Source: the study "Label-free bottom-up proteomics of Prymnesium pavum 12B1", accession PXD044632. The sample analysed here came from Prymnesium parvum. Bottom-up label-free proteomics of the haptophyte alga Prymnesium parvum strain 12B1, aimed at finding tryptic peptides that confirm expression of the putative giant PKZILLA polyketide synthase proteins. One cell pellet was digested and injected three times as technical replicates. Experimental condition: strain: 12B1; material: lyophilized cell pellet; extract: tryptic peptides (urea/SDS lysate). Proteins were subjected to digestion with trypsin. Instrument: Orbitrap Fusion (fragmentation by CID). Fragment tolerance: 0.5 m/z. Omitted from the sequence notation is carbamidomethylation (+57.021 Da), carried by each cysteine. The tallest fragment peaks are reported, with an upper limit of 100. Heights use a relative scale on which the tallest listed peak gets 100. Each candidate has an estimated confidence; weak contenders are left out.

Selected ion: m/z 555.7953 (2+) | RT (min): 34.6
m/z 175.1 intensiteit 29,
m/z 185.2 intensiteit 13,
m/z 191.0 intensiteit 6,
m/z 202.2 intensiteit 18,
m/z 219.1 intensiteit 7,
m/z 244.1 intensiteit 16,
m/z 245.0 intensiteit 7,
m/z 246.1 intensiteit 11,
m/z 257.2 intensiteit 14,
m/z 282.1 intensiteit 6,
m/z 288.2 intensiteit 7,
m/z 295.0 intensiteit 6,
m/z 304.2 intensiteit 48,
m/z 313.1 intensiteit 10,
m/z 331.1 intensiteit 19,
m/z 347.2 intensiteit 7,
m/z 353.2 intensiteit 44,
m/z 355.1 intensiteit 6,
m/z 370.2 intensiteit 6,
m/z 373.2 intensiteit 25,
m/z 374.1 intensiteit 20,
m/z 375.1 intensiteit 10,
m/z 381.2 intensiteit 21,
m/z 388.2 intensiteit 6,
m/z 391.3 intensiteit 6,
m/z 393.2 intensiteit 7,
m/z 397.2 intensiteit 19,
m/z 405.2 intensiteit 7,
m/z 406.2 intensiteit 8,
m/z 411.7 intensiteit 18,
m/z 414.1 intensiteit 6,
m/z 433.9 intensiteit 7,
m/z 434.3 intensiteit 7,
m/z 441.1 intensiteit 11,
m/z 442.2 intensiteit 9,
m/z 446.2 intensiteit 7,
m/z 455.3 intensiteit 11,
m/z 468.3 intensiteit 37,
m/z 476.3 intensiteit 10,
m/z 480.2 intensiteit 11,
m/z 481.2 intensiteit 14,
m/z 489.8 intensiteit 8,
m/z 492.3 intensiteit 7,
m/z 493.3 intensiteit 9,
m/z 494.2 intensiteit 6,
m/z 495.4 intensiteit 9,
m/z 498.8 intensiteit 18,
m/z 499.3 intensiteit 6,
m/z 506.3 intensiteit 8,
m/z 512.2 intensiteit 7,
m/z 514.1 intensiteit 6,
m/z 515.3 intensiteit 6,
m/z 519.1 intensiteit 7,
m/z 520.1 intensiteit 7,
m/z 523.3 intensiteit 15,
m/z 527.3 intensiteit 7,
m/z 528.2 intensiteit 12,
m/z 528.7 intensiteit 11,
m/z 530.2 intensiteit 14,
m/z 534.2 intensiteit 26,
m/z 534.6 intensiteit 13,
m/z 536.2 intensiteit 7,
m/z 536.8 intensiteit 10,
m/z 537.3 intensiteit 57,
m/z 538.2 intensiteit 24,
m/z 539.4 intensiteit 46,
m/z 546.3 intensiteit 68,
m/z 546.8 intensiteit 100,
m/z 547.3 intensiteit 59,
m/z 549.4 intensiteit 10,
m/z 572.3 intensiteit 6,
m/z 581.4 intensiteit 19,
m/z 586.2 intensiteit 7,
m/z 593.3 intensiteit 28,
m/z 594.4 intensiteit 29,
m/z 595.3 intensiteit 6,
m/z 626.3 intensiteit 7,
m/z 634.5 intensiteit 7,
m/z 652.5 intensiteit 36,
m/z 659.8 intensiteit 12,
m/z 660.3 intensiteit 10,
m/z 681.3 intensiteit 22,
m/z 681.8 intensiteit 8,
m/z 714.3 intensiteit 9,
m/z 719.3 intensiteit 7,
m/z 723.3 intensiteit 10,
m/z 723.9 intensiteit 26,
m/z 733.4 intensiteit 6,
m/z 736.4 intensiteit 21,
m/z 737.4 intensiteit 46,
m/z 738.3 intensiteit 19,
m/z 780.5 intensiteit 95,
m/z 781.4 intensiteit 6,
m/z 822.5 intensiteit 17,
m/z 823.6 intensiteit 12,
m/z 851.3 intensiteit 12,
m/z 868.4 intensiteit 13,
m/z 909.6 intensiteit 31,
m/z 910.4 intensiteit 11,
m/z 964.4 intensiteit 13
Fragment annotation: 397.2: y3; 468.3: y4; 539.4: y5; 652.5: y6; 780.5: y8; 909.6: y9; 455.3: y9++; 498.8: y10++; 202.2: b2; 331.1: b3; 388.2: b4; 572.3: b6; 714.3: b8; 851.3: b9; 185.2: b2-NH3; 313.1: b3-H2O; 370.2: b4-H2O; 441.1: b5-H2O; 626.3: b7-NH3; 546.8: prec-H2O++; 781.4: y8 M+1; 910.4: y9 M+1
Peptide: NSEGALAAHLK
Confidence: near certain, 99%
Other contenders: none found
Calculated monoisotopic mass: 1109.5829 Da | Error: -6.2 ppm | Matched intensity: 31% | Cleavages seen: 9 of 10 | Taxon: Prymnesium parvum | Precursor neutral mass: 1109.576 Da | Residues whose order the peaks leave open: L10-K11